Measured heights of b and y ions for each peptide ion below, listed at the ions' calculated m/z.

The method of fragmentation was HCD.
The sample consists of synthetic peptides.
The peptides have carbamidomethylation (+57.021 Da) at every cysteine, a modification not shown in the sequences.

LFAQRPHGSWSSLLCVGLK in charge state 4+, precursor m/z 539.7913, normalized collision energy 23
147.113 4 y(1)
261.160 4 b(2)
288.662 13 y(5)++
317.218 10 y(3)
345.204 38 y(6)++
401.746 13 y(7)++
416.287 22 y(4)
454.248 4 b(8)++
576.317 100 y(5)
590.804 5 b(10)++
634.320 24 b(11)++
677.836 82 b(12)++
689.401 93 y(6)
734.378 69 b(13)++
790.920 15 b(14)++
802.486 15 y(7)

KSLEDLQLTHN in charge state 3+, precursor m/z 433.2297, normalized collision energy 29
133.061 24 y(1)
216.134 3 b(2)
242.629 6 y(4)++
270.120 37 y(2)
287.148 3 b(5)++
306.659 2 y(5)++
329.218 5 b(3)
371.167 35 y(3)
458.261 12 b(4)
484.251 53 y(4)
573.288 100 b(5)
612.310 13 y(5)
686.372 26 b(6)
814.430 9 b(7)

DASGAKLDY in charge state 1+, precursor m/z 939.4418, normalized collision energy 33
182.081 2 y(1)
187.071 13 b(2)
274.103 7 b(3)
297.108 5 y(2)
331.125 42 b(4)
402.162 98 b(5)
410.192 3 y(3)
530.257 18 b(6)
538.287 60 y(4)
609.324 9 y(5)
643.341 100 b(7)
666.346 11 y(6)
753.378 13 y(7)
758.368 60 b(8)
824.415 11 y(8)